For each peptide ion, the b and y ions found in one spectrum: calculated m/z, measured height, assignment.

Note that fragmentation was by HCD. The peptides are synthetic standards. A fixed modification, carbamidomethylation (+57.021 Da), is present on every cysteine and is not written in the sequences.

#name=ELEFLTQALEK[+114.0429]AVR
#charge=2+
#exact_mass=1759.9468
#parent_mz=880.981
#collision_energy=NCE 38
Product m/z   rel. int.  Annotation
    175.119        1801          y1
    243.134        2900          b2
    274.187         400          y2
    345.224         800          y3
    372.177        3601          b3
    519.245         700          b4
    565.320         200      y9(2+)
    587.362        1899          y4
    632.329         200          b5
    716.405        2100          y5
    829.489        3201          y6
    900.526        5400          y7
   1028.585        4299          y8
   1129.632       10000          y9
   1242.716        3899         y10
   1389.785        2100         y11
   1518.828         900         y12

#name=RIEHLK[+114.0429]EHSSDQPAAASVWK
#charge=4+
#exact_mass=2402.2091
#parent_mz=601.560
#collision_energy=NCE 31
Product m/z   rel. int.  Annotation
    147.113         600          y1
    268.651         400      b4(2+)
    295.668         100      y5(2+)
    333.192        1700          y2
    386.544         200      b8(3+)
    399.235         400          b3
    415.232        4500      y8(2+)
    415.555         300      b9(3+)
    432.261         300          y3
    444.565         400     b10(3+)
    479.261         500      y9(2+)
    482.908        3601     b11(3+)
    510.783         100      b7(2+)
    519.293        1100          y4
    525.594        6401     b12(3+)
    536.294         900          b4
    557.945        1300     b13(3+)
    579.312        1200      b8(2+)
    581.624        1000     b14(3+)
    590.330        1899          y5
    605.303         400     b15(3+)
    622.828         800      b9(2+)
    623.315         500     y16(3+)
    628.982         100     b16(3+)
    649.378         200          b5
    661.367        4800          y6
    666.344         500     b10(2+)
    723.858        5298     b11(2+)
    787.887       10000     b12(2+)
    829.457        4299          y8
    871.932         500     b14(2+)
    891.516         200          b6
    907.451         100     b15(2+)
    957.515         100          y9
   1020.559         200          b7

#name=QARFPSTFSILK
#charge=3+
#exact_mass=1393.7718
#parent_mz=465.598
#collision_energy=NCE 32
Product m/z   rel. int.  Annotation
    147.113        9287          y1
    252.140         714      b4(2+)
    260.197       10000          y2
    300.666        1190      b5(2+)
    304.194         476      y5(2+)
    344.182         238      b6(2+)
    356.204        1666          b3
    373.281        2380          y3
    446.761         238      y8(2+)
    460.313        9048          y4
    468.240         714      b8(2+)
    503.272        8335          b4
    511.756         238      b9(2+)
    598.345         714     y10(2+)
    607.381        7383          y5
    633.864        2380     y11(2+)
    687.357         952          b6
    708.429        5000          y6
    788.405        1190          b7
    795.461        2620          y7
    892.514         476          y8
   1022.505         476          b9

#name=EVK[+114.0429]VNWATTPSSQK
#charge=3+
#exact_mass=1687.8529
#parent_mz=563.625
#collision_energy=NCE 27
Product m/z   rel. int.  Annotation
    147.113         400          y1
    229.118        2200          b2
    273.648        1500      y5(2+)
    275.171         300          y2
    324.172         400      y6(2+)
    362.203         500          y3
    435.727         300      b6(2+)
    449.235         700          y4
    471.256         500          b3
    503.254         200      y9(2+)
    546.288        9302          y5
    647.336        3000          y6
    684.367         300          b5
    730.878        1400     y12(2+)
    748.384       10000          y7
    771.881         300     b13(2+)
    819.421        2500          y8
    870.447         600          b6
    941.484         300          b7
   1005.500         400          y9

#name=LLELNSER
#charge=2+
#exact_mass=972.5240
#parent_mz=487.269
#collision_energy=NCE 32
Product m/z   rel. int.  Annotation
    175.119         700          y1
    227.175        2600          b2
    304.162         200          y2
    356.218         600          b3
    391.194         600          y3
    505.237        1801          y4
    618.321        3601          y5
    747.363       10000          y6
    860.447        2000          y7

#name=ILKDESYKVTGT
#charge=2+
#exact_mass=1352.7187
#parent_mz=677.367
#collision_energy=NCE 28
Product m/z   rel. int.  Annotation
    120.066         300          y1
    177.087         500          y2
    227.175        1600          b2
    278.135        1000          y3
    355.270         300          b3
    377.203         300          y4
    470.297        1000          b4
    489.269         200      b8(2+)
    505.298         800          y5
    538.803         800      b9(2+)
    564.283       10000     y10(2+)
    589.327        1899     b10(2+)
    599.340         700          b5
    617.838        1000     b11(2+)
    620.825        3101     y11(2+)
    668.361        3301          y6
    686.372         300          b6
    755.393         900          y7
    849.435         600          b7
    884.436         900          y8
    977.530         700          b8
    999.463        2900          y9
   1076.599        1300          b9
   1127.558        2100         y10
   1177.646         200         b10
   1240.642         200         y11

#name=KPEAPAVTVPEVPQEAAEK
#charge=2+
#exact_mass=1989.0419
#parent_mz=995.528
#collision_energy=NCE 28
Product m/z   rel. int.  Annotation
    147.113         300          y1
    226.155        1300          b2
    276.155         700          y2
    347.193        1000          y3
    355.198         700          b3
    418.230        1300          y4
    426.235        4399          b4
    547.272         400          y5
    594.325         800          b6
    693.393        2600          b7
    772.384        5801          y7
    782.914         300     y15(2+)
    786.917         300     b15(2+)
    794.441        1200          b8
    818.433         200     y16(2+)
    822.436         900     b16(2+)
    857.954         200     b17(2+)
    871.452        1000          y8
    882.954         500     y17(2+)
    893.509        7900          b9
    922.475         700     b18(2+)
    931.481        1899     y18(2+)
   1097.547       10000         y10
   1119.604         800         b11
   1196.616        1200         y11
   1218.673        4399         b12
   1297.663        2700         y12
   1396.732         500         y13
   1443.784         300         b14
   1467.769         200         y14
   1564.822        2600         y15
   1572.827         300         b15
   1635.859         400         y16
   1643.864         100         b16
   1764.901         200         y17

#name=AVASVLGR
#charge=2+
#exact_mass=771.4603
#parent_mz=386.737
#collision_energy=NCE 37
Product m/z   rel. int.  Annotation
    171.113        4800          b2
    175.119        3101          y1
    232.140        1400          y2
    242.150         400          b3
    345.224        2600          y3
    444.293        1700          y4
    531.325        4299          y5
    602.362       10000          y6
    701.430         200          y7

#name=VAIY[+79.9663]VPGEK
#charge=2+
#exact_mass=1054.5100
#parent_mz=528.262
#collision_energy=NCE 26
Product m/z   rel. int.  Annotation
    147.113         200          y1
    171.113        3601          b2
    284.197         400          b3
    333.177         100          y3
    430.230        2900          y4
    443.210       10000      y7(2+)
    478.728        4099      y8(2+)
    527.227         700          b4
    529.298        1300          y5
    626.295         200          b5
    772.328        5698          y6
    885.412        6401          y7
    956.449        2600          y8

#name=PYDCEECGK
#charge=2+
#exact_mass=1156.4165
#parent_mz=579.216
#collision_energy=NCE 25
Product m/z   rel. int.  Annotation
    261.123        2727          b2
    364.165         909          y3
    376.150        1818          b3
    782.281        1818          y6
    897.308       10000          y7
   1060.371        4546          y8